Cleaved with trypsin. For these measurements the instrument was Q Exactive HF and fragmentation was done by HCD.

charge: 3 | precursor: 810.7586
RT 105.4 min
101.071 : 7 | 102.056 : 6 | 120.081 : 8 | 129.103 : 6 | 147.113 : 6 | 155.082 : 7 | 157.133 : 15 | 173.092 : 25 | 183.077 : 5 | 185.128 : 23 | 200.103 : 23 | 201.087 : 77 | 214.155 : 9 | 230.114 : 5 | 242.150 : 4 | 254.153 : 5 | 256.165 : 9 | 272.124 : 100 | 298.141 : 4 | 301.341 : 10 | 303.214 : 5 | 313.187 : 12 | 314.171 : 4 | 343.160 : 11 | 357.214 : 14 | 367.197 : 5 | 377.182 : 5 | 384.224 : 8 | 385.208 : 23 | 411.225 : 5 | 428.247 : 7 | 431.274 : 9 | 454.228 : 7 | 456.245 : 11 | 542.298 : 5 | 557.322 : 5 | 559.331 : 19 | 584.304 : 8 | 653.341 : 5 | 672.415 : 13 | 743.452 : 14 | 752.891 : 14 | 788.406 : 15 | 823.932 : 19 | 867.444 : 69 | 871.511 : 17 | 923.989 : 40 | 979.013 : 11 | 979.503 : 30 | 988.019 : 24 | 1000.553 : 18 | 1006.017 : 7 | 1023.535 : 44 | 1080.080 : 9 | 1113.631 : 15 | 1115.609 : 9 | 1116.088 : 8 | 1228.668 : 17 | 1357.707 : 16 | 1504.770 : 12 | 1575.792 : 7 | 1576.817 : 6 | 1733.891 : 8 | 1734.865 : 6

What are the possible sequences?
AEALAQISAAFEDLEQALQQRK 99%

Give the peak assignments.
101.071 [immonium Q], 102.056 [immonium E], 120.081 [immonium F], 129.103 [y1-H2O], 147.113 [y1], 157.133 [internal AL-CO], 173.092 [a2], 183.077 [b2-H2O], 185.128 [internal AL], 200.103 [internal AQ], 201.087 [b2], 214.155 [internal QI-CO], 230.114 [internal SAA], 242.150 [internal QI], 256.165 [internal ALA], 272.124 [b3], 303.214 [y2], 313.187 [internal LAQ], 314.171 [internal EAL], 357.214 [a4], 367.197 [b4-H2O], 377.182 [internal SAAF], 384.224 [internal ALAQ], 385.208 [b4], 428.247 [a5], 431.274 [y3], 456.245 [b5], 557.322 [y9++], 559.331 [y4], 584.304 [b6], 672.415 [y5], 743.452 [y6], 752.891 [y12++], 788.406 [y13++], 823.932 [y14++], 867.444 [y15++], 871.511 [y7], 923.989 [y16++], 979.013 [y17-H2O++], 979.503 [y17-NH3++], 988.019 [y17++], 1000.553 [y8], 1023.535 [y18++], 1080.080 [y19++], 1113.631 [y9], 1228.668 [y10], 1357.707 [y11], 1504.770 [y12], 1733.891 [y15]